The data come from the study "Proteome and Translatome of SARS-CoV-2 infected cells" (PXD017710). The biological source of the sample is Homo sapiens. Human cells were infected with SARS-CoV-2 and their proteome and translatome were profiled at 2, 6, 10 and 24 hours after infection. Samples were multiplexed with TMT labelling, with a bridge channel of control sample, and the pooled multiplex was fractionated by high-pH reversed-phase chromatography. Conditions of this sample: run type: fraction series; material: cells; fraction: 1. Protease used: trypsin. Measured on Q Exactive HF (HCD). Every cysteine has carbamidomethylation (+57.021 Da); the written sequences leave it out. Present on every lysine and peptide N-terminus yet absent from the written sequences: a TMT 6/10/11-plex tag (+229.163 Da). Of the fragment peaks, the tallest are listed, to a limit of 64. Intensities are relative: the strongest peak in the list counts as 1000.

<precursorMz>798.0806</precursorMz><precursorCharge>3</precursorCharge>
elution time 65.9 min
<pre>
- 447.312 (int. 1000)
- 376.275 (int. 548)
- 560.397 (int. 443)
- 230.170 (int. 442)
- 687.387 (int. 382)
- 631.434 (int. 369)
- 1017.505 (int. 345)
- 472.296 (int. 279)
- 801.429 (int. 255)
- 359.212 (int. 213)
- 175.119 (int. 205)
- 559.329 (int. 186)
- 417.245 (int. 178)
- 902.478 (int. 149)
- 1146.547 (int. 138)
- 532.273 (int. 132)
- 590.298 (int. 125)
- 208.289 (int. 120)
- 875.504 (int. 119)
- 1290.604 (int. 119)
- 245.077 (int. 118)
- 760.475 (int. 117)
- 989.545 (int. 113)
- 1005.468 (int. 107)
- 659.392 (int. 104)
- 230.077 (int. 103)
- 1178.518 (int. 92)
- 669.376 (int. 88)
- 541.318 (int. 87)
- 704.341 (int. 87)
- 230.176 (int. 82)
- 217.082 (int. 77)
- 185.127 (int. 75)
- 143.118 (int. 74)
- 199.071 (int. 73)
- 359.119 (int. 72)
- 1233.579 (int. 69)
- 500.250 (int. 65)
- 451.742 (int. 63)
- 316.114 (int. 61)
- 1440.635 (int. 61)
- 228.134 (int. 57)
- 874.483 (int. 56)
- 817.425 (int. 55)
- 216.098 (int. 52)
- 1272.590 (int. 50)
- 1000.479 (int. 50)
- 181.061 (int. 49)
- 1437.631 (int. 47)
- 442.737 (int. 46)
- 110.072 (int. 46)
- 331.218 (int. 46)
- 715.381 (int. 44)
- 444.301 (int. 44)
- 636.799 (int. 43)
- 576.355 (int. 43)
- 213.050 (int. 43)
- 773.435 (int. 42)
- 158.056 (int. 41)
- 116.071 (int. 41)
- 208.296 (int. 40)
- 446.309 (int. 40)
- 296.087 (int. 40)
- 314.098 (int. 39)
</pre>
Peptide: ELSQNTDESGLNDEAIAK
ID confidence: 0.99
Molecular formula: C94[13C]8H168N24[15N]2O39
Precursor error: +1.2 ppm
Backbone bonds with an ion: 17 of 17
Taxon: Homo sapiens
Neutral mass: 2391.220 Da
Order taken from the database: none
Interpreted peaks: 185.127: internal AI; 199.071: internal TD-H2O; 216.098: internal SQ; 217.082: internal TD; 228.134: internal LN; 230.077: internal ND; 230.170: whole tag; 245.077: internal DE; 316.114: internal DEA; 331.218: a1; 359.119: internal NDE; 359.212: b1; 376.275: y1; 444.301: a2; 447.312: y2; 472.296: b2; 541.318: b3-H2O; 559.329: b3; 560.397: y3; 631.434: y4; 659.392: a4; 669.376: b4-H2O; 687.387: b4; 760.475: y5; 773.435: a5; 801.429: b5; 874.483: a6; 875.504: y6; 902.478: b6; 989.545: y7; 1000.479: b7-NH3; 1017.505: b7; 1146.547: b8; 1233.579: b9; 1272.590: b10-H2O; 1290.604: b10
Looks chimeric with: GSTDNLMDDIER/2 at m/z 797.88, with 175.119: y1; 417.245: y3; 532.273: y4; 590.298: b4; 704.341: b5; 817.425: b6; 1005.468: y8; 1178.518: b9